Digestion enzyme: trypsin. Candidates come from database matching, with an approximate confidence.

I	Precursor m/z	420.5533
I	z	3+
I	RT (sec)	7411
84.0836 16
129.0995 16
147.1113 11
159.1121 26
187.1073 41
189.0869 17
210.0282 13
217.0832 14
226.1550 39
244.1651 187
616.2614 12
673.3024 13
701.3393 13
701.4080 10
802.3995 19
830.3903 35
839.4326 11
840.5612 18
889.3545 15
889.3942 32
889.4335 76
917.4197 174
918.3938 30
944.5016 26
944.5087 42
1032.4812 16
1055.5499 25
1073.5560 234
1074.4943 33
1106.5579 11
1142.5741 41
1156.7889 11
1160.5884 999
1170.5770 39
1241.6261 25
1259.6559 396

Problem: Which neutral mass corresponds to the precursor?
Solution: Neutral mass: 1258.638 Da; formula: (m/z − 1.00728) × 3.

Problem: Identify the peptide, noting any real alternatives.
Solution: VSENERGPFPK (99%)

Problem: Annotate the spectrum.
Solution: y1 (147.1113), y2 (244.1651), y6 (701.4080), y8 (944.5016), y9 (1073.5560), y10 (1160.5884), b2 (187.1073), y1-H2O (129.0995), y2-H2O (226.1550), y9-H2O (1055.5499), y10-H2O (1142.5741), a2 (159.1121), internal SE-CO (189.0869), internal SE (217.0832), Imm-K-NH3 (84.0836)

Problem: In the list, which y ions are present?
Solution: y1, y2, y6, y8, y9 and y10.

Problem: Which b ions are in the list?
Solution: b2.

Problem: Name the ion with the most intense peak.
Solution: The ion y10 gives the peak at m/z 1160.5884; it corresponds to the last 10 residues (SENERGPFPK), charge 1+.